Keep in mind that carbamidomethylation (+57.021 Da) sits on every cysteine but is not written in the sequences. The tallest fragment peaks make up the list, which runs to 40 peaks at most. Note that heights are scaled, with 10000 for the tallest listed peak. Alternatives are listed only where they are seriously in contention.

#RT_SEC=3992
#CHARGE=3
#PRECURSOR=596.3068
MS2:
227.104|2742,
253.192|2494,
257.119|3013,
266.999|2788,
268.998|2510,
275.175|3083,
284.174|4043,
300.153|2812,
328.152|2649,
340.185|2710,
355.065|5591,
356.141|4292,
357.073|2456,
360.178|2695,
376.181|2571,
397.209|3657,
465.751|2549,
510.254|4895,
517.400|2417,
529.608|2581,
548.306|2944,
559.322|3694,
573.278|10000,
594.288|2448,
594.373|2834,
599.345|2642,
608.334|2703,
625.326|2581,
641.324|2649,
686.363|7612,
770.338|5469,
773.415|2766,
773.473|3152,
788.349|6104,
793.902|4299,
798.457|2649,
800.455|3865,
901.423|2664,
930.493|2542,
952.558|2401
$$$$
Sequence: LSPETISEMLLSAMHK
Posterior probability: 0.90
Modifications: none | Chemical formula: C77H131N19O25S2 | Order taken from the database: L1-S2, P3-E8, M9-L10, S12-M14, H15-K16
Fragment matches: 573.278 y5, 686.363 y6, 510.254 b5-H2O, 793.902 y14++, 284.174 y2, 328.152 internal PET, 529.608 y14+++, 465.751 y8++, 930.493 y8

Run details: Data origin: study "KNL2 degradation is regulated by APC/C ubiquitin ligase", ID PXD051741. Taxonomy: Arabidopsis thaliana. Protein cleavage by trypsin. Instrument | maXis.